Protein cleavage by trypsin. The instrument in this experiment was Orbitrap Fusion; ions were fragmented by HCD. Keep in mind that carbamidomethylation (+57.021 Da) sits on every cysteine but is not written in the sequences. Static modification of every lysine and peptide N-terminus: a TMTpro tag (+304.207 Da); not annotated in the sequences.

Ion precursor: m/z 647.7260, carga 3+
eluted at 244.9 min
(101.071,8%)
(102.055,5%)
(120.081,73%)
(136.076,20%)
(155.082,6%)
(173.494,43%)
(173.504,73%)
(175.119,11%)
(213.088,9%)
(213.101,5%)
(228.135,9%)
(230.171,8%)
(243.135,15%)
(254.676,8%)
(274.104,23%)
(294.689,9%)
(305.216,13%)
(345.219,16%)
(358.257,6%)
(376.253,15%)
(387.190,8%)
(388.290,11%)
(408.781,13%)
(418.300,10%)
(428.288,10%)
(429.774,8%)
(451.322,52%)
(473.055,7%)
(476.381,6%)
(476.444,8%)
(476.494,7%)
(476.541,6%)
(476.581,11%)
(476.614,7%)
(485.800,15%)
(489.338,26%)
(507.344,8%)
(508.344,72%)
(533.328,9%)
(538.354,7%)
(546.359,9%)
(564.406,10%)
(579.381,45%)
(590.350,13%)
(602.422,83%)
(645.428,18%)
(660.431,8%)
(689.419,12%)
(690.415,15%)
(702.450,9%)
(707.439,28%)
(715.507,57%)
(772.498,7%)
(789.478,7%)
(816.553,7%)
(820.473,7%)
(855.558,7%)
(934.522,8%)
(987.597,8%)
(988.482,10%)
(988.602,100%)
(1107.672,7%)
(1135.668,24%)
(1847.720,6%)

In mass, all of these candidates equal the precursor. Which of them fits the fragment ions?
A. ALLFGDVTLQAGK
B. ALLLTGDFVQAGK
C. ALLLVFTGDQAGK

Candidate B: ALLLTGDFVQAGK.

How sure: very strong, 99%
Peak assignments:
451.322  y1
508.344  y2
254.676  y2²⁺
579.381  y3
707.439  y4
376.253  b1
489.338  b2
602.422  b3
715.507  b4
816.553  b5
988.602  b7
1135.668  b8
690.415  y4-NH3
789.478  y5-NH3
855.558  b6-H2O
1107.672  a8
228.135  internal VQ
274.104  internal TGD
387.190  internal LTGD
101.071  immonium Q
120.081  immonium F
305.216  intact tag